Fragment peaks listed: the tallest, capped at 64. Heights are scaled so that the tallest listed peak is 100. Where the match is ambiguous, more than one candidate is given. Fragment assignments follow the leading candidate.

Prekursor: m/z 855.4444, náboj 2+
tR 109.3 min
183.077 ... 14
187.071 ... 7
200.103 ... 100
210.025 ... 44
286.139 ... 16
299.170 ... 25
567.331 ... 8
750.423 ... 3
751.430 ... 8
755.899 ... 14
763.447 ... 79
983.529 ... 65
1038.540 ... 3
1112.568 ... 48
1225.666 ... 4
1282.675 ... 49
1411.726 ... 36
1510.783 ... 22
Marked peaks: 567.331 y4, 763.447 y6 +PV, 983.529 y8 +GY, 1112.568 y9 +E, 1225.666 y10 +L, 1282.675 y11 +G, 1411.726 y12 +E, 1510.783 y13 +V, 755.899 y13^2, 200.103 b2 +AQ, 299.170 b3 +V, 183.077 b2-17, 187.071 internal-EG, 286.139 internal-VEG
Sequences that fit: {"AQVEGLEGYPVYTRK": 0.99}
Error: -2.4 ppm; Cleavages seen: 8 of 14; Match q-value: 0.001; Observed mass: 1708.874 Da; Stretches of unproven order: A1-Q2, G8-Y9, P10-V11, Y12-K15

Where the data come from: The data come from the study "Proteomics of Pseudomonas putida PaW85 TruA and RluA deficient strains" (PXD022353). The sample was sourced from Pseudomonas putida KT2440. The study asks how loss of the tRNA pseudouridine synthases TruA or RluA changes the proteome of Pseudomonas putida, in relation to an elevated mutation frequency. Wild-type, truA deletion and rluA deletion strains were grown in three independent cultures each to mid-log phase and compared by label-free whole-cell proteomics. Experimental condition: strain: PaW85 (KT2440 isogenic); material: whole cells; genotype: wild type; medium: M9 glucose + casamino acids; time: mid-log phase. The enzyme used for digestion was trypsin. The data come from LTQ Orbitrap XL.